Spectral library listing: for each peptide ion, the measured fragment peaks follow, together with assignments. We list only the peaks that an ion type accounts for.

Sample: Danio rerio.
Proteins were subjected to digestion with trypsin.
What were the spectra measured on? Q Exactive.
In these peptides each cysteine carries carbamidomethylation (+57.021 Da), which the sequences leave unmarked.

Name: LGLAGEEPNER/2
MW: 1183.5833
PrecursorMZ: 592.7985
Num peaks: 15
84.0449 12 imm E-H2O
86.0969 100 imm L/I
102.0553 7 imm E
143.1176 9 a2
171.1126 17 b2
175.1189 28 y1
242.1497 9 GLA internal
284.1965 16 b3
304.1603 6 y2
515.2567 34 y4
644.2986 20 y5
773.3348 9 y6
830.3629 56 y7
901.3994 46 y8
1071.5066 8 y10
Assignment confidence: high, 99%

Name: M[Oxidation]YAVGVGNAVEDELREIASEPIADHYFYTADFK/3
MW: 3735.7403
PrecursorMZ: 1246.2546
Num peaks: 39
283.1106 36 a2
294.1804 22 y2
311.1053 79 b2
311.1400 5 YF internal
318.1439 22 b3-CH4SO
382.1422 100 b3
453.2138 10 a4
474.2340 9 b5-CH4SO
481.2072 14 b4
538.2347 10 b5
581.2941 12 y5
609.3079 8 a6
637.3001 8 b6
744.3539 16 y6
794.3764 17 y13++
891.4241 16 y7
1054.4845 13 y8
1191.5441 28 y9
1258.1121 10 y21++
1306.5809 10 y10
1315.6278 8 y22++
1377.6260 11 y11
1456.6945 6 y25-NH3++
1513.7024 9 y26-NH3++
1542.2252 16 y27-NH3++
1550.7327 33 y27++
1570.7126 7 y13-NH3
1587.7440 32 y13
1600.2629 9 y28++
1619.7692 10 y29-H2O++
1628.7759 44 y29++
1669.7975 21 y30-NH3++
1678.3086 16 y30++
1705.3140 6 y31-NH3++
1713.8257 10 y31++
1714.3254 23 y31++ isotope
1716.7921 6 y14
1803.8157 8 y15
2150.0127 7 b20
Assignment confidence: high, 99%

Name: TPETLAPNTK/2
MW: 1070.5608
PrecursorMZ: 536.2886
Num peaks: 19
84.0451 20 imm E-H2O
84.0814 40 imm K-NH3
86.0971 100 imm L/I
102.0554 19 imm E
129.1026 77 y1-H2O
130.0865 30 y1-NH3
147.1129 84 y1
171.1131 28 a2
199.1082 29 b2
248.1605 7 y2
310.1404 7 b3-H2O
328.1515 9 b3
459.2573 49 y4
476.7593 7 y9-H2O++
485.7647 26 y9++
530.2952 20 y5
643.3798 11 y6
744.4251 27 y7
873.4769 16 y8
Assignment confidence: high, 99%

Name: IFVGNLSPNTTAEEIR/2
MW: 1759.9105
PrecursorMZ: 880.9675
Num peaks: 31
175.1184 11 y1
183.1123 5 LS-H2O internal
201.1233 4 LS internal
212.1021 8 PN internal
228.1329 5 NL internal
233.1643 30 a2
261.1587 37 b2
271.1397 11 VGN internal
285.1554 7 GNL internal
288.2015 11 y2
360.2272 4 b3
384.2225 5 VGNL internal
417.2454 8 b4
514.2640 11 b5-NH3
528.2825 4 y4-H2O
531.2886 5 b5
546.2876 5 y4
617.3239 4 y5
718.3739 6 y6
819.4144 5 y7
933.4561 4 y8
1013.4898 6 y9-NH3
1030.5134 100 y9
1099.5474 6 y10-H2O
1117.5452 86 y10
1230.6368 18 y11
1344.6715 9 b13
1384.6738 4 y13-NH3
1401.6949 28 y13
1500.7615 10 y14
1501.7716 10 y14 isotope
Assignment confidence: fairly high, 90%